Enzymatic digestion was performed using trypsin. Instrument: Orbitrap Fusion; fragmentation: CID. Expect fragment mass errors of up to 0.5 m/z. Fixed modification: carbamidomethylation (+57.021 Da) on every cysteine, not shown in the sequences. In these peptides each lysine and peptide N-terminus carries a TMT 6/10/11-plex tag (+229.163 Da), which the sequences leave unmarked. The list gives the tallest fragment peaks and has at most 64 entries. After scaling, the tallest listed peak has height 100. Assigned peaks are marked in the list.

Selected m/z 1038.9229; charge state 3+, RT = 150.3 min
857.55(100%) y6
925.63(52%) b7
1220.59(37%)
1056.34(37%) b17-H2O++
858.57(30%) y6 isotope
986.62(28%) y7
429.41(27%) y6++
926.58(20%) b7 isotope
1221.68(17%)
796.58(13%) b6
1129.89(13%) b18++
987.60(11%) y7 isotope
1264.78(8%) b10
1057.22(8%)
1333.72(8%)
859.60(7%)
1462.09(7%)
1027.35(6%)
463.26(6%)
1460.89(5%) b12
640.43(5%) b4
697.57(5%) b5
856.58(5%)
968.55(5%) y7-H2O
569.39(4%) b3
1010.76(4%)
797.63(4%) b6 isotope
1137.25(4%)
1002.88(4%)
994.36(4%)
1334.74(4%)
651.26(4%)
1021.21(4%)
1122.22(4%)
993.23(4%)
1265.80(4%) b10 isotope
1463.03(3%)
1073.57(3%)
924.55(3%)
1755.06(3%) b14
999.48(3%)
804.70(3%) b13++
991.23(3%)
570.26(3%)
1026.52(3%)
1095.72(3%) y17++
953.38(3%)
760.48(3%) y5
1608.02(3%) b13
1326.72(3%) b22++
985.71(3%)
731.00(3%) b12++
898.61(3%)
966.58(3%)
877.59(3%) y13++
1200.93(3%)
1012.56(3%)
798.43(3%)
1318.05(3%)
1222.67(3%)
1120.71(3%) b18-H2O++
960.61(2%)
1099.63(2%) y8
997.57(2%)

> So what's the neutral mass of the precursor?
3113.747 Da [(m/z − 1.00728) × 3].

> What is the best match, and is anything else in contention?
LLLAGVEIPEPVFFCTIEPPSLSK (secure)

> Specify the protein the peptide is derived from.
Ribosome-releasing factor 2, mitochondrial (GFM2, Q969S9), residues 478 to 501.

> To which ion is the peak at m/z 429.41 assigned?
The ion observed at m/z 429.41 is y6++. It represents the last 6 residues (PPSLSK), charge 2+.

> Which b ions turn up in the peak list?
b3, b4, b5, b6, b7, b10, b12, b13, b14, b18 and b22.